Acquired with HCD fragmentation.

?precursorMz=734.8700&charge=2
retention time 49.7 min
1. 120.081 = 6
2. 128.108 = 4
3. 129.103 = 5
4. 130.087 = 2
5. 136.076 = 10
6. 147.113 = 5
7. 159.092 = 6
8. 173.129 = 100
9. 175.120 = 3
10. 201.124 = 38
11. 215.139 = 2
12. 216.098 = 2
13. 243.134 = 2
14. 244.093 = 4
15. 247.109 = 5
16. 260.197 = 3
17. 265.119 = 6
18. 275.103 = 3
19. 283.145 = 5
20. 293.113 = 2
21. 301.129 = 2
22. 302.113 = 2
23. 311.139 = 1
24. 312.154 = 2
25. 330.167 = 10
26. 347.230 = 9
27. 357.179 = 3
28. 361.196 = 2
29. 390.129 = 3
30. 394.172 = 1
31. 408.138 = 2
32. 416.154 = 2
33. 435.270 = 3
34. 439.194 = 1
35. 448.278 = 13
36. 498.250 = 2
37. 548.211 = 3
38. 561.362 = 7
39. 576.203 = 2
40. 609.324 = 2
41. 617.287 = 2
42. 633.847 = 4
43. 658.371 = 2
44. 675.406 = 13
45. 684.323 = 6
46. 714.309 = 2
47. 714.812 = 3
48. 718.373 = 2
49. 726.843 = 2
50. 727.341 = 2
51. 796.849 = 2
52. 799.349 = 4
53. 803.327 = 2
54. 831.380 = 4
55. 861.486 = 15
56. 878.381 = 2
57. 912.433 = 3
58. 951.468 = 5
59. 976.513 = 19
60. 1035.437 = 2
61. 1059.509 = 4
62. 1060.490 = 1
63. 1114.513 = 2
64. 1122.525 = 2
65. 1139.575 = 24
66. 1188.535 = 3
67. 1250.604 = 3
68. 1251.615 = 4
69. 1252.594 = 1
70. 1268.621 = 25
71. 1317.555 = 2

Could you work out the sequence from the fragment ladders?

Charge 2+ and m/z 734.8700 put the neutral mass of the precursor at 1467.725 Da.

y series read C-terminus first; origin at water plus a proton (19.018):
y1 147.113: +128.095 = K
y2 260.197: +113.084 = L/I
y3 347.230: +87.033 = S
y4 448.278: +101.048 = T
y5 561.362: +113.084 = L/I
y6 675.406: +114.044 = N
y7 861.486: +186.080 = W
y8 976.513: +115.027 = D
y9 1139.575: +163.062 = Y
y10 1268.621: +129.046 = E
The whole peptide (MH+) lies 200.11 above the last y ion, matching a gap that could be L/I + S, or T + V

Take a proton (1.007) as the start and read the b series from the N-terminus:
b2 201.124: +200.117 = a gap that could be L/I + S, or T + V
b3 330.167: +129.043 = E

Reading, N- to C-terminus: {200.117}EYDWNLTSLK (unresolved stretches are given as masses). Mass does not tell L from I, so L stands for either.

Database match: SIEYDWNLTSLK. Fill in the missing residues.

Gap 200.117 -> SI (200.116)
The peptide's calculated mass is 1467.725 Da.

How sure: 99%
What each peak is: 147.113 y1, 260.197 y2, 347.230 y3, 448.278 y4, 561.362 y5, 675.406 y6, 861.486 y7, 976.513 y8, 1139.575 y9, 1268.621 y10, 201.124 b2, 330.167 b3, 129.103 y1-H2O, 130.087 y1-NH3, 1250.604 y10-H2O, 312.154 b3-H2O, 173.129 a2, 215.139 int(LT), 243.134 int(IE), 265.119 int(EY-CO), 275.103 int(EY-H2O), 293.113 int(EY), 301.129 int(WN), 302.113 int(DW), 416.154 int(DWN), 136.076 Y immonium, 159.092 W immonium, 1251.615 y10-H2O M+1